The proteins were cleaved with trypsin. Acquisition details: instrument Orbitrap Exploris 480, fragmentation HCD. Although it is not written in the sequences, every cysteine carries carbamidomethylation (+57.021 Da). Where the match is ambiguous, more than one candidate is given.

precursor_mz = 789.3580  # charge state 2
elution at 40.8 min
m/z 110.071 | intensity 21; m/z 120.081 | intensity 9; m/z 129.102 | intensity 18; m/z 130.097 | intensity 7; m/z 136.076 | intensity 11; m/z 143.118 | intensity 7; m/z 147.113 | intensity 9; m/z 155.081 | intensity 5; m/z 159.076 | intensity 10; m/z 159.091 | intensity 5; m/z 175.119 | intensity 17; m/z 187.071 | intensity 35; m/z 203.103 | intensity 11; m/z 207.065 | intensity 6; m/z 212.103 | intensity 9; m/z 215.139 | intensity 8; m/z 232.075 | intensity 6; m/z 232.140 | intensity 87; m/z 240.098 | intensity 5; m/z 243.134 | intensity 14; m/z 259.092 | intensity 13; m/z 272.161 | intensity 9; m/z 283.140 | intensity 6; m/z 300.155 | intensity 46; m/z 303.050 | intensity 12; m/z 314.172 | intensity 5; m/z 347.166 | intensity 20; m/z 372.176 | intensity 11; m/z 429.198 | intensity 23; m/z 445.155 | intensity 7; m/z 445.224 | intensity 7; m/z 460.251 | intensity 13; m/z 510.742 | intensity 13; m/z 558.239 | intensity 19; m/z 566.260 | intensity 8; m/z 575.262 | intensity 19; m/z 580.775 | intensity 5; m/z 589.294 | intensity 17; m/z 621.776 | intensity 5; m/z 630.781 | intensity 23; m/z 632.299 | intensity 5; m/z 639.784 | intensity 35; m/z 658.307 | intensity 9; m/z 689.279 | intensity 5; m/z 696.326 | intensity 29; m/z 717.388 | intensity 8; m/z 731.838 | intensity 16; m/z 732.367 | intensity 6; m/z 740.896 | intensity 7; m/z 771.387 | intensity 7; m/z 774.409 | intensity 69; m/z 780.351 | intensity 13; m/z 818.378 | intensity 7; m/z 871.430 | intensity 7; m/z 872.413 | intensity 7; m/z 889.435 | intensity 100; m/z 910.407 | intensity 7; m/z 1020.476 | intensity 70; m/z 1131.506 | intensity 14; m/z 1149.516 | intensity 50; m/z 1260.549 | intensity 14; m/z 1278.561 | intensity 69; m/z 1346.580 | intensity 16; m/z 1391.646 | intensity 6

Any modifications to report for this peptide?
Yes, it is modified: deamidation on N7.

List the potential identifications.
DAIEEMN[+0.9840]GKELDGR (99%)

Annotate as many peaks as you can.
159.076: a2, 175.119: y1, 187.071: b2, 215.139: internal-IE-CO, 232.140: y2, 243.134: internal-IE, 259.092: internal-EE, 272.161: a3, 300.155: b3, 314.172: internal-AIE, 347.166: y3, 372.176: internal-IEE, 429.198: b4, 445.224: y8^2, 460.251: y4, 510.742: y9^2, 558.239: b5, 566.260: y10-H2O^2, 575.262: y10^2, 589.294: y5, 630.781: y11-H2O^2, 639.784: y11^2, 689.279: b6, 696.326: y12^2, 717.388: y6, 731.838: y13^2, 774.409: y7, 780.351: p-H2O^2, 871.430: y8-H2O, 872.413: y8-NH3, 889.435: y8, 1020.476: y9, 1131.506: y10-H2O, 1149.516: y10, 1260.549: y11-H2O, 1278.561: y11, 1346.580: b12, 1391.646: y12

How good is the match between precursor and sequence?
Calc. m/z 789.3592, error -1.6 ppm.

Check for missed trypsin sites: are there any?
The chain stayed uncut after K9, which makes 1.